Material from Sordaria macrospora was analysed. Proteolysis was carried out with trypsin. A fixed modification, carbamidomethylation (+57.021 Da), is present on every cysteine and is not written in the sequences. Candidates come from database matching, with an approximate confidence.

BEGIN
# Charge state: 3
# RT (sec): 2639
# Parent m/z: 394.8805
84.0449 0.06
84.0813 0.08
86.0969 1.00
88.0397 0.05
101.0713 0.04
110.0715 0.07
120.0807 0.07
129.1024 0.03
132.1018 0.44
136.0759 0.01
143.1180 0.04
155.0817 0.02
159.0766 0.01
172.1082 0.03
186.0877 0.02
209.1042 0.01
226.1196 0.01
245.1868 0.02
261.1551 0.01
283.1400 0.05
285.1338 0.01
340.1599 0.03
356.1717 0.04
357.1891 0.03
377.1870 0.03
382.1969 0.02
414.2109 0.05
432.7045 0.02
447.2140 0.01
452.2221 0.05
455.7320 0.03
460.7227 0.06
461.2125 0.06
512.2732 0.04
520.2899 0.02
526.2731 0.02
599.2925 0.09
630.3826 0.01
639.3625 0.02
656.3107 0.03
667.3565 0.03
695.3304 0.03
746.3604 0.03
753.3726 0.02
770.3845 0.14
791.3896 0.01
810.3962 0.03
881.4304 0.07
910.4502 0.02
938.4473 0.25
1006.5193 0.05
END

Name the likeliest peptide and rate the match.
DKAHFPGQGLL, probability 0.99

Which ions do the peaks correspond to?
- 84.0449: imm Q-NH3
- 84.0813: imm K-NH3
- 86.0969: imm L/I
- 88.0397: a1
- 101.0713: imm Q
- 110.0715: imm H
- 120.0807: imm F
- 132.1018: y1
- 155.0817: internal-PG
- 186.0877: internal-GQ
- 209.1042: internal-AH
- 226.1196: b2-H2O
- 245.1868: y2
- 283.1400: internal-PGQ
- 285.1338: internal-HF
- 340.1599: b6-NH3²⁺
- 356.1717: internal-AHF
- 377.1870: b7²⁺
- 432.7045: b8-NH3²⁺
- 452.2221: b4
- 460.7227: b9-H2O²⁺
- 461.2125: b9-NH3²⁺
- 526.2731: b10²⁺
- 599.2925: b5
- 753.3726: b7
- 881.4304: b8
- 910.4502: a9
- 938.4473: b9